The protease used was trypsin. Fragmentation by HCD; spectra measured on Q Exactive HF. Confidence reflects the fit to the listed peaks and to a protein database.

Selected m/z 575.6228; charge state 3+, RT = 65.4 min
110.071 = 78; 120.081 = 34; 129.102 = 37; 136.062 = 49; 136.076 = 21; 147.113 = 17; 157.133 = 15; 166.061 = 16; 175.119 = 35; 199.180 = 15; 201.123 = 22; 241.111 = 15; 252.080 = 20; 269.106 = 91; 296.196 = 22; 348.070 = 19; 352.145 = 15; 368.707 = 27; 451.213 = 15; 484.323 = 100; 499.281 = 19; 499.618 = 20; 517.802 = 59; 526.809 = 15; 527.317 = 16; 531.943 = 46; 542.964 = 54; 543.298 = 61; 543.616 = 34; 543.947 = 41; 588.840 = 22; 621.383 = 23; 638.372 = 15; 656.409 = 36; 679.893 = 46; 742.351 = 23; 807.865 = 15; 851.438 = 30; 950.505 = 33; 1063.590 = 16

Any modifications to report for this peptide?
Yes, list phosphorylation on T3.

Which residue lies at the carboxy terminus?
Arginine (R)

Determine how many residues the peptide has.
14 residues long.

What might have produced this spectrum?
#1 MHT[+79.9663]VLIVDDHPVIR: 99%

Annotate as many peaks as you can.
y4	484.323
b2	269.106
immonium H	110.071
precursor-H3PO4+++ 13C	543.298
precursor-H3PO4+++	542.964
y12-H3PO4++	679.893
y13+++	531.943
y1	175.119
y8	950.505
y7	851.438
y6++	368.707
y5	621.383
y10++	588.840
y9	1063.590
b3-H3PO4	352.145
y11++	638.372
b4-H3PO4	451.213
a2	241.111